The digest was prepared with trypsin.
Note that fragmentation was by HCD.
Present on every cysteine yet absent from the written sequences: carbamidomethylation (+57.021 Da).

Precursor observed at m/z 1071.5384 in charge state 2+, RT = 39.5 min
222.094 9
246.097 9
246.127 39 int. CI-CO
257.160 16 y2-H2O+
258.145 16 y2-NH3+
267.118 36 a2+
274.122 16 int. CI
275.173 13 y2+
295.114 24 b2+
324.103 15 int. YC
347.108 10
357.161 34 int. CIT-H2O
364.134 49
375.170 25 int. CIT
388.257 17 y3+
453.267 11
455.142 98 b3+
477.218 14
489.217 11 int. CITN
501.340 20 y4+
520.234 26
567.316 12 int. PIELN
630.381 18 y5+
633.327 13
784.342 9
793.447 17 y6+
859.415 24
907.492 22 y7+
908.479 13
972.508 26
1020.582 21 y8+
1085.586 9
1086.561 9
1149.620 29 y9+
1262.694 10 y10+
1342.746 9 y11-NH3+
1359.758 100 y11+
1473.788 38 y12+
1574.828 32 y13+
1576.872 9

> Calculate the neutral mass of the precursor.
2141.062 Da; that is (m/z − 1.00728) times 2.

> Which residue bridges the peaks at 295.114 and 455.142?
The observed gap, 160.028, agrees with the residue mass of cysteine (C) with carbamidomethylation, 160.031.

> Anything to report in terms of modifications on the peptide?
No modifications to list.

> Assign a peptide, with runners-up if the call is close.
MYCITNPIELNYELIQK 0.99

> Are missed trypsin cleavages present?
No missed sites.

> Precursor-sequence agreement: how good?
Error in ppm: +4.0 (calculated m/z 1071.5341).